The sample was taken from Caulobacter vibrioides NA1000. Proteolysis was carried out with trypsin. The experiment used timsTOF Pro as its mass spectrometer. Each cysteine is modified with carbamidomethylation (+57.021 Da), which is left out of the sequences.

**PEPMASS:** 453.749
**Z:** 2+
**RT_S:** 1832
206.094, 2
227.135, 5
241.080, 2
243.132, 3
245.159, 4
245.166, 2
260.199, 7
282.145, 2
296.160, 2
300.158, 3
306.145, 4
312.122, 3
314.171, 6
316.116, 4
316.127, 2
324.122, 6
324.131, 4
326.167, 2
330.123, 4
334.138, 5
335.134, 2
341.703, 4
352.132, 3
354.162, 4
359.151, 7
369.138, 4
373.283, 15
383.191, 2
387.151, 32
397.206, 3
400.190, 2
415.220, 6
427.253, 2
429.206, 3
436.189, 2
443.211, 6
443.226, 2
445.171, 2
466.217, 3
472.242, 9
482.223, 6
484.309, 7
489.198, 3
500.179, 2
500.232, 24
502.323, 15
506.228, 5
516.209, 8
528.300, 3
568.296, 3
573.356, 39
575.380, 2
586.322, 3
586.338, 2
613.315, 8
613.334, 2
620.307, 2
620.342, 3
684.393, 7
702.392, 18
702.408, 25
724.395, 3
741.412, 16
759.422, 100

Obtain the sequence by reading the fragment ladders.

Precursor m/z 453.749 at 2+ works out to 905.483 Da neutral mass.

Series: y; read from: C-terminus; start: water plus a proton (19.018):
y2 260.199: +241.181 = a gap consistent with K + L/I
y3 373.283: +113.084 = L/I
y4 502.323: +129.040 = E
y5 573.356: +71.033 = A
y6 702.408: +129.052 = E
y7 759.422: +57.014 = G
Gap from the last y ion to MH+: 147.07 = F

Combined: FGEAEL[241.181]. These steps give only the mass of each gap. L is written for L/I.

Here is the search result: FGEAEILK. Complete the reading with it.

The gap of 241.181 is LK, calculated 241.179.
Total: 905.486 Da calculated, 905.483 Da from the precursor.

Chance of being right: 0.99
Ions assigned:
243.132: int. EI
260.199: y2
296.160: int. AEI-H2O
306.145: a3
314.171: int. AEI
316.127: b3-H2O
334.138: b3
373.283: y3
387.151: int. GEAE
427.253: int. AEIL
443.211: int. EAEI
484.309: y4-H2O
502.323: y4
516.209: b5-H2O
573.356: y5
684.393: y6-H2O
702.408: y6
741.412: y7-H2O
759.422: y7